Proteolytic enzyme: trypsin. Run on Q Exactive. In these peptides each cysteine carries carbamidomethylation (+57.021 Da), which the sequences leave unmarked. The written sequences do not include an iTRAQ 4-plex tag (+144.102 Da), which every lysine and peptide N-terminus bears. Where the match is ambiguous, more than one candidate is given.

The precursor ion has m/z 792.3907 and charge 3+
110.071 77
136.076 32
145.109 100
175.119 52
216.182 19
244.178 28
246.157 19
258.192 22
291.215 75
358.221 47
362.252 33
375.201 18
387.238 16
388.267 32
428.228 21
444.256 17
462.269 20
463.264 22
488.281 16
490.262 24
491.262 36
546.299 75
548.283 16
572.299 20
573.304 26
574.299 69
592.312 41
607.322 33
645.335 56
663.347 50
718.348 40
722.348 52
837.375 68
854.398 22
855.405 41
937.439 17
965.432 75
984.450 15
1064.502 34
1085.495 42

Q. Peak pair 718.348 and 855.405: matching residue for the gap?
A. The gap amounts to 137.057; the matching residue is histidine (H) at residue mass 137.059.

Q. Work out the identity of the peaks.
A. y1 175.119, y5 546.299, y7 718.348, y8 855.405, y9 984.450, y10 1085.495, b1 258.192, b2 387.238, b3 444.256, b4 607.322, b5 722.348, b6 837.375, b7 965.432, b8 1064.502, a7 937.439, imm H 110.071, imm Y 136.076, whole tag 145.109

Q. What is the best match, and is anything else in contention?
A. IEGYDDQVLITEHGDLGNSR
Probability correct: 99%
Runners-up: none

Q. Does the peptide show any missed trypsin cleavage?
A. Missed sites: 0.